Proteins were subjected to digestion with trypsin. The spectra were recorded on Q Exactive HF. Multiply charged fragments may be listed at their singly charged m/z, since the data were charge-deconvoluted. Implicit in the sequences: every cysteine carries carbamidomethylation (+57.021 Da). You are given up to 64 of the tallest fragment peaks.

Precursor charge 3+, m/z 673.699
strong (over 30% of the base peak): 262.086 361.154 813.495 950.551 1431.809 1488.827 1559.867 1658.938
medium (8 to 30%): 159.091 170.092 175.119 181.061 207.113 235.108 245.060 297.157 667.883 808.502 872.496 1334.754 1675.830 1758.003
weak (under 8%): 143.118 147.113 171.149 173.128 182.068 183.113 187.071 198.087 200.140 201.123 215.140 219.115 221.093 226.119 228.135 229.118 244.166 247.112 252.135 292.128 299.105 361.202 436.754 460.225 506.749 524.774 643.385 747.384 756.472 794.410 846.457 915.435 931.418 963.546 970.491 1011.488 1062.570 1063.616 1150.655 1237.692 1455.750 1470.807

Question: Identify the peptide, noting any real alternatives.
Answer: NM(+15.99)VVAGPPSSLHGLNLQLR
Estimated confidence: very strong
Other candidates: none found

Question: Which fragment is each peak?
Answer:
ion	m/z
int. SL-CO	173.128
y1	175.119
int. SL-H2O	183.113
b2-CH4SO	198.087
int. LN-CO	200.140
int. SL	201.123
int. M(+15.99)V-CO	219.115
int. AGP	226.119
int. LN	228.135
b2-NH3	245.060
int. M(+15.99)V	247.112
int. GPP	252.135
b2	262.086
b3-CH4SO	297.157
b3	361.154
b4	460.225
y5	643.385
y12++	667.883
y6	756.472
y7	813.495
y8	950.551
y11	1237.692
y12	1334.754
y13	1431.809
y14-H2O	1470.807
y14	1488.827
y15	1559.867
y16	1658.938
y17	1758.003

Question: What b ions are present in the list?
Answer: b2, b3 and b4.

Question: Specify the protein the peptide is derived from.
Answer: Fatty acid synthase subunit beta (SMACR_00840, A0A8S8ZKQ6), residues 388 to 406.

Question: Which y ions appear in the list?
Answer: y1, y5, y6, y7, y8, y11, y12, y13, y14, y15, y16 and y17.